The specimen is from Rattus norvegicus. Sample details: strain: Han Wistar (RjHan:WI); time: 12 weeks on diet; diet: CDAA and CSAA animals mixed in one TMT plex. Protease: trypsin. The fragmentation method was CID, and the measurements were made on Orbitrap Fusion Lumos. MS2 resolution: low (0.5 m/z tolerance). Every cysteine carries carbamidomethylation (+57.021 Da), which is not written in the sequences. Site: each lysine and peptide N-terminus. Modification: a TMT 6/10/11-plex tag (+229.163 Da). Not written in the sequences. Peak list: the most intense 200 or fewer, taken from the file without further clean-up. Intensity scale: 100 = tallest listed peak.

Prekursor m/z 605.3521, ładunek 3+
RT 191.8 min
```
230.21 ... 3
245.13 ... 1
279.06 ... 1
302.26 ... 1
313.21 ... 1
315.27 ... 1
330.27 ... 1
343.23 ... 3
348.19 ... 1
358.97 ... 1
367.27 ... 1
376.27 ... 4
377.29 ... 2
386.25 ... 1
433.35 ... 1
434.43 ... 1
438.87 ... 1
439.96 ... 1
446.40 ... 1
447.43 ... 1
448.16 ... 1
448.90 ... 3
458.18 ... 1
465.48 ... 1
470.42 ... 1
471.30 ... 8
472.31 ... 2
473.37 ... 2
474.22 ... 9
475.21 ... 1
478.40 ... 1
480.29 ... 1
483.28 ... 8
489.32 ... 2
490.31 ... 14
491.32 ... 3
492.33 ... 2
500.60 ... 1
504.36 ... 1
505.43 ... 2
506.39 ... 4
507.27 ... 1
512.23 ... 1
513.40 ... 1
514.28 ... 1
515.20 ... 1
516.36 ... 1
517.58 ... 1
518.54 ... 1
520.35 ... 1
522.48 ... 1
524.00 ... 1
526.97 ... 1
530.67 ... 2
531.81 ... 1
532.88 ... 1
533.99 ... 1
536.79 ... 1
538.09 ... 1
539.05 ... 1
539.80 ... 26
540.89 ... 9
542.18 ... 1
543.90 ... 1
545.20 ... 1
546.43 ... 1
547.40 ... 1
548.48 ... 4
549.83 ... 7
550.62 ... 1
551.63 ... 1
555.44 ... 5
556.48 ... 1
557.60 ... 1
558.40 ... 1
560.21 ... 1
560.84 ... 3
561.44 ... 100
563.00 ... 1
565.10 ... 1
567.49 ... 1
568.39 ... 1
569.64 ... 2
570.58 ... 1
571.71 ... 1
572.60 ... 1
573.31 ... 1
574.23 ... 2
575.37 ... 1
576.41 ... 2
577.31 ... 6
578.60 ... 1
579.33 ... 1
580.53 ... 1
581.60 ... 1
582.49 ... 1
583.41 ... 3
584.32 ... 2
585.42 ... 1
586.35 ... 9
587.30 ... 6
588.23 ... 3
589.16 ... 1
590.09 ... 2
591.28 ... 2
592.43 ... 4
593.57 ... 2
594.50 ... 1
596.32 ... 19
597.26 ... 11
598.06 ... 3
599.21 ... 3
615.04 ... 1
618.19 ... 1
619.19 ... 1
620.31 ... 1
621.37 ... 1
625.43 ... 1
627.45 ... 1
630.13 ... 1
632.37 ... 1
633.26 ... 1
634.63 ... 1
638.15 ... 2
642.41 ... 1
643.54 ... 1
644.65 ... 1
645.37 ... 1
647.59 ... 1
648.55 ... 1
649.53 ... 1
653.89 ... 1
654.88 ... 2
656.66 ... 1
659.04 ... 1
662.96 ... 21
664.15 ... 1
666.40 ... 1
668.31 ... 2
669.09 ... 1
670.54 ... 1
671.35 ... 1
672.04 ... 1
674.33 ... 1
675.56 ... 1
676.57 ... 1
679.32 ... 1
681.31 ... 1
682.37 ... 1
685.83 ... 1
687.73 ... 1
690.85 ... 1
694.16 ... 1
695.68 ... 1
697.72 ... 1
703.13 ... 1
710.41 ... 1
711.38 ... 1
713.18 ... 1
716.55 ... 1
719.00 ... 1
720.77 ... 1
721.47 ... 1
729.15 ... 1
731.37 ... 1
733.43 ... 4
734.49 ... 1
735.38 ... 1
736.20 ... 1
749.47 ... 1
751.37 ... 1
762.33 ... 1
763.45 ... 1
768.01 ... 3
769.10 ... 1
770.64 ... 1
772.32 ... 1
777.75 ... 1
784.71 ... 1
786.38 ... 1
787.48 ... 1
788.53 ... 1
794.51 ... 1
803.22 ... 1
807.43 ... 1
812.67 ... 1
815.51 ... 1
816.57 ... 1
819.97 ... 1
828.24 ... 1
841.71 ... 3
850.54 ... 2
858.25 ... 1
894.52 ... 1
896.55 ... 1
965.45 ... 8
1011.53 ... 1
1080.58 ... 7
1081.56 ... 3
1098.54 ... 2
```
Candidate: IYQVYDSILKN 0.85
Elemental formula: C79[13C]8H138N16[15N]2O23
Calculated mass: 1813.0391 Da
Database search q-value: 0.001
Taxon: Rattus norvegicus
Neutral mass: 1813.034 Da
Fragment annotation: 343.23 = b1; 448.90 = b5++; 490.31 = y2; 491.32 = y2 M+1; 549.83 = b7++; 561.44 = b10+++; 586.35 = y3-NH3; 662.96 = b9++; 733.43 = b4; 734.49 = b4 M+1; 841.71 = b10++; 1080.58 = b7-H2O